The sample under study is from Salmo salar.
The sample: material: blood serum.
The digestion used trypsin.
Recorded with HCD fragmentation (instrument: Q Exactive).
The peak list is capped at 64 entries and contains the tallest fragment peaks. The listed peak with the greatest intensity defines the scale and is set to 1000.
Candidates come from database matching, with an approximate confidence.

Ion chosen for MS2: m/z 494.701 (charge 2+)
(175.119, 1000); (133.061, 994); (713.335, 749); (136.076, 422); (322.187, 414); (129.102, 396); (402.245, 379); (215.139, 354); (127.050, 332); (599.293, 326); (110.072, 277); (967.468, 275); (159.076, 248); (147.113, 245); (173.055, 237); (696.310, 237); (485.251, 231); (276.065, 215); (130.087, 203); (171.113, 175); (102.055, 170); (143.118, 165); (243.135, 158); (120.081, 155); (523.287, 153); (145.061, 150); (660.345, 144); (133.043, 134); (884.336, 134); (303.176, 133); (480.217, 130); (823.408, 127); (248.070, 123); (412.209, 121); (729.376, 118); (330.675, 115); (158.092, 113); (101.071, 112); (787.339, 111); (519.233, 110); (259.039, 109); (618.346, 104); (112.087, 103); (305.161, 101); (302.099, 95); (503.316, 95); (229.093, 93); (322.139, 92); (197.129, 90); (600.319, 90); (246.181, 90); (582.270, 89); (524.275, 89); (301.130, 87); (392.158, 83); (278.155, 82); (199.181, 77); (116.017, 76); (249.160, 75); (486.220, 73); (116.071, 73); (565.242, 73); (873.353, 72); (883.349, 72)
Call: DC(+57.02)NNYFR
Probability: 99%
Elemental formula: C41H57N13O14S
Calculated mass: 987.3869 Da
Bonds covered: 5 of 6
Protein's organism: Salmo salar
Fragment matches: 112.087 -> imm R-NH3 | 120.081 -> imm F | 133.043 -> imm C(cam) | 136.076 -> imm Y | 158.092 -> y1-NH3 | 175.119 -> y1 | 248.070 -> a2 | 276.065 -> b2 | 305.161 -> y2-NH3 | 322.187 -> y2 | 392.158 -> int(NNY) | 485.251 -> y3 | 582.270 -> y4-NH3 | 599.293 -> y4 | 696.310 -> y5-NH3 | 713.335 -> y5